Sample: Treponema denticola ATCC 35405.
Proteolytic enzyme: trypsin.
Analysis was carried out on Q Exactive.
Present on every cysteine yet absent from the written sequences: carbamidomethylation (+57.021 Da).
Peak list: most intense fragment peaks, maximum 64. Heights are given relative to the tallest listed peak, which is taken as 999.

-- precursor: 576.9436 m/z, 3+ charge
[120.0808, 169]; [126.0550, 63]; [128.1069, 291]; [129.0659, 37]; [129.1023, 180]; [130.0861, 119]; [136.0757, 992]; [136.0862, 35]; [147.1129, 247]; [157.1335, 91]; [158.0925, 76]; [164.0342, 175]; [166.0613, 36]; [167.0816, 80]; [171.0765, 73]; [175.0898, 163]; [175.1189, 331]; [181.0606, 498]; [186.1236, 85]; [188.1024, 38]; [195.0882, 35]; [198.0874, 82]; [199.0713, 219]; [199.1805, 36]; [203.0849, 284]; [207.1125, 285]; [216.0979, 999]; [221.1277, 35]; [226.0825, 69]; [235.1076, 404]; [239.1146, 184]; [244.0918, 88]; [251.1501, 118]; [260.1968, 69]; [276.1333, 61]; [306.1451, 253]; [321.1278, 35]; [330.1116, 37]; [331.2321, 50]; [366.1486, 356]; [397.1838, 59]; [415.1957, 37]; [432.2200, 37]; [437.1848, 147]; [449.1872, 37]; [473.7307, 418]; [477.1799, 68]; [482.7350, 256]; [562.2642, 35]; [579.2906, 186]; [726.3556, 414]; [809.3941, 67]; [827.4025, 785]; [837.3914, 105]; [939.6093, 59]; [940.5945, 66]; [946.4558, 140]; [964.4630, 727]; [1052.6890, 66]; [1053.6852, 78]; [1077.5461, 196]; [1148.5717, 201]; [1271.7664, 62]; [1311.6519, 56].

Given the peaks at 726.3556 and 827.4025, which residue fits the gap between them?
That is a gap of 101.0469, so it matches threonine (T) (residue mass 101.0477).

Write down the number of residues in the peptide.
The peptide has 14 residues.

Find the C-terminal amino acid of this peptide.
R, arginine.

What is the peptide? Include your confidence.
SQMAYAIHTFFQER 0.99

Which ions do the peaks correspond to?
120.0808 = F immonium, 136.0757 = Y immonium, 158.0925 = y_1-NH3, 175.0898 = int. MA-CO, 175.1189 = y_1, 188.1024 = a_2, 198.0874 = b_2-H2O, 199.0713 = b_2-NH3, 203.0849 = int. MA, 207.1125 = int. AY-CO, 216.0979 = b_2, 235.1076 = int. AY, 239.1146 = int. HT, 251.1501 = int. IH, 276.1333 = int. FQ, 306.1451 = int. AYA, 330.1116 = b_3-NH3, 366.1486 = int. MAY, 415.1957 = y_3-NH3, 432.2200 = y_3, 437.1848 = int. MAYA, 473.7307 = y_7-H2O 2+, 482.7350 = y_7 2+, 562.2642 = y_4-NH3, 579.2906 = y_4, 726.3556 = y_5, 809.3941 = y_6-H2O, 827.4025 = y_6, 946.4558 = y_7-H2O, 964.4630 = y_7, 1077.5461 = y_8, 1311.6519 = y_10

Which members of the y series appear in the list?
y1, y3, y4, y5, y6, y7, y8 and y10.

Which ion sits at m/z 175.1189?
The identity of the m/z 175.1189 peak is y_1: the last residue (R), charge 1+.

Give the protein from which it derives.
Asparagine--tRNA ligase (asnS, Q73P19), residues 141 to 154.

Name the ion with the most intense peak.
The peak at m/z 216.0979 belongs to b_2, i.e. the first 2 residues (SQ), charge 1+.